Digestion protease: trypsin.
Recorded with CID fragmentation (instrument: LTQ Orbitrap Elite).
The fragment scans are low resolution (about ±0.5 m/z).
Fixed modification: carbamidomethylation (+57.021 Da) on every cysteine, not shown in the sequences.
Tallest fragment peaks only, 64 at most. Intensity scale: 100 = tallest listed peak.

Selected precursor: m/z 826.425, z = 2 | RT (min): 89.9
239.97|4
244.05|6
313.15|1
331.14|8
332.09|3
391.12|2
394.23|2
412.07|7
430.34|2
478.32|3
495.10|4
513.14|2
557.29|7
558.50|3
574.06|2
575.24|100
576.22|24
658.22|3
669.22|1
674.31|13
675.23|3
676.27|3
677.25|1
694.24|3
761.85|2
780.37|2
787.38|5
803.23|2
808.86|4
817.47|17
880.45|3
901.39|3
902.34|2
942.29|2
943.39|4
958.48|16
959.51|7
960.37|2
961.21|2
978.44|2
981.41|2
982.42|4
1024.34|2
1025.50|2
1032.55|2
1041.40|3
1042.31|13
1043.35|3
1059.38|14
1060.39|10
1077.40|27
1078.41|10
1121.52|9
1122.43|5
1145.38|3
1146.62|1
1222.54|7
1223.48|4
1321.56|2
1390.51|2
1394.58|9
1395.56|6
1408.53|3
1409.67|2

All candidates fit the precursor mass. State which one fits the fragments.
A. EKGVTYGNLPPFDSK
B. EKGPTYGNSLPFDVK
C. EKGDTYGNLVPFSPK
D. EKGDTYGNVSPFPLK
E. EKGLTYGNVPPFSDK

Answer C: EKGDTYGNLVPFSPK.

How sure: 99%
Matched peaks: [(244.05, "y2"), (331.14, "y3"), (478.32, "y4"), (575.24, "y5"), (674.31, "y6"), (787.38, "y7"), (901.39, "y8"), (958.48, "y9"), (1121.52, "y10"), (1222.54, "y11"), (1394.58, "y13"), (761.85, "y14++"), (694.24, "b6"), (978.44, "b9"), (1077.40, "b10"), (1321.56, "b12"), (1408.53, "b13"), (557.29, "y5-H2O"), (239.97, "b2-H2O"), (412.07, "b4-H2O"), (513.14, "b5-H2O"), (1059.38, "b10-H2O"), (817.47, "p-H2O++"), (576.22, "y5 isotope"), (675.23, "y6 isotope"), (902.34, "y8 isotope"), (959.51, "y9 isotope"), (1078.41, "b10 isotope"), (1122.43, "y10 isotope"), (1223.48, "y11 isotope"), (1395.56, "y13 isotope"), (1409.67, "b13 isotope")]